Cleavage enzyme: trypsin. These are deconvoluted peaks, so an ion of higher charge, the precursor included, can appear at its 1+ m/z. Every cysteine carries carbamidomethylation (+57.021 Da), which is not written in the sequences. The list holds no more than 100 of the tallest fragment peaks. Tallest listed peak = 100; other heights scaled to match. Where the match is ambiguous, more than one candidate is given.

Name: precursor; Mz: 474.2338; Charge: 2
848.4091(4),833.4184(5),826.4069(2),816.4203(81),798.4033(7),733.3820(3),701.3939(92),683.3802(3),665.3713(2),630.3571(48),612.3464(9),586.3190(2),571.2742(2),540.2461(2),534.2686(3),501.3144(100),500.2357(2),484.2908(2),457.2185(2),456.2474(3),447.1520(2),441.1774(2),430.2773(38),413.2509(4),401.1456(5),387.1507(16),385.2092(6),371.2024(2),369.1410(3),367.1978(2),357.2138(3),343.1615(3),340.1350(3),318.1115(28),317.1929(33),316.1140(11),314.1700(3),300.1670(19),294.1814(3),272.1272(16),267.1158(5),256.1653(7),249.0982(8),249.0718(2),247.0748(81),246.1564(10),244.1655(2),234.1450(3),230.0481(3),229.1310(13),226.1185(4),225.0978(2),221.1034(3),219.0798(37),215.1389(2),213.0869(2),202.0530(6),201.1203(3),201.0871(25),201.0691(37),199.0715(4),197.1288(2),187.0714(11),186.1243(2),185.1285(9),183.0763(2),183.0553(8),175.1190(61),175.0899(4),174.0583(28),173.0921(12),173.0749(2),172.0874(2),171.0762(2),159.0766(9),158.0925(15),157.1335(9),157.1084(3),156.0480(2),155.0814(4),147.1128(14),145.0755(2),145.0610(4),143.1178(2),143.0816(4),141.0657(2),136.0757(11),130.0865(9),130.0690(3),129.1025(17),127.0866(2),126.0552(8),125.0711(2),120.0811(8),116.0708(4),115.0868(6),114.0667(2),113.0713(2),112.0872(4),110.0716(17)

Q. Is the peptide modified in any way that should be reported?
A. No modifications to list.

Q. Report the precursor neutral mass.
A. 946.453 Da, the result of (m/z minus 1.00728) times 2.

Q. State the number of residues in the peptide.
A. It contains 9 residues.

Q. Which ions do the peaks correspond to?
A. y1 (175.1190); y2 (246.1564); y3 (317.1929); y4 (430.2773); y5 (501.3144); y6 (630.3571); y7 (701.3939); y8 (816.4203); b2 (247.0748); b3 (318.1115); b4 (447.1520); y1-H2O (157.1084); y1-NH3 (158.0925); y2-NH3 (229.1310); y3-NH3 (300.1670); y4-NH3 (413.2509); y5-NH3 (484.2908); y6-H2O (612.3464); y7-H2O (683.3802); y8-H2O (798.4033); a2 (219.0798); int(AA-CO) (115.0868); int(AA) (143.0816); int(AI-CO) (157.1335); int(DA-CO) (159.0766); int(AE-CO) (173.0921); int(AE-H2O) (183.0763); int(AI) (185.1285); int(DA) (187.0714); int(AE) (201.0871); int(AIA) (256.1653); int(EAI) (314.1700); int(DAE) (316.1140); int(AEAI) (385.2092); int(DAEA) (387.1507); Imm-R-NH3 (112.0872)

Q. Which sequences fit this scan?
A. MDAEAIAAR
Estimated confidence: secure, 99%

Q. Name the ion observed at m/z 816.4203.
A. The m/z 816.4203 peak is y8, meaning the last 8 residues (DAEAIAAR), charge 1+.